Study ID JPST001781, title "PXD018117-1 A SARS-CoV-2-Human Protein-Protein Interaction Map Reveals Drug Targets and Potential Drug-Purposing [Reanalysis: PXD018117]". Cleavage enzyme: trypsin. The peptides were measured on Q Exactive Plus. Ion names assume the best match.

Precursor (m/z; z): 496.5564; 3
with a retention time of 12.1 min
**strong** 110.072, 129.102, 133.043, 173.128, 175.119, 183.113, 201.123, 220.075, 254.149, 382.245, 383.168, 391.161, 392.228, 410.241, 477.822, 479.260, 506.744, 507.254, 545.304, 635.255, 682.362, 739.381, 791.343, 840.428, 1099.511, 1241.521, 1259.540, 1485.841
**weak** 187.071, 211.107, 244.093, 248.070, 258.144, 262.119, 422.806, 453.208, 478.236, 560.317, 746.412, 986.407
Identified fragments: y1+ = 175.119 | y5+ = 545.304 | y6+ = 682.362 | y7+ = 739.381 | y8+ = 840.428 | y9++ = 478.236 | y10++ = 506.744 | y11+ = 1099.511 | y12+ = 1259.540 | y12-H2O+ = 1241.521 | b2-H2O+ = 211.107 | a2+ = 201.123 | internal C[+57.0215]S-CO = 220.075 | internal C[+57.0215]S = 248.070 | immonium H = 110.072 | immonium C(cam) = 133.043
Candidate: EVC[+57.0215]SGDTGHAEAVR - 99%
Modifications: carbamidomethylation on C3; Elemental formula: C58H94N20O24S; Theoretical neutral mass: 1486.6471 Da; Precursor error: +0.2 ppm; Share of listed intensity explained: 51%; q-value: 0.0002; Order taken from the database: E1-V2, A10-V13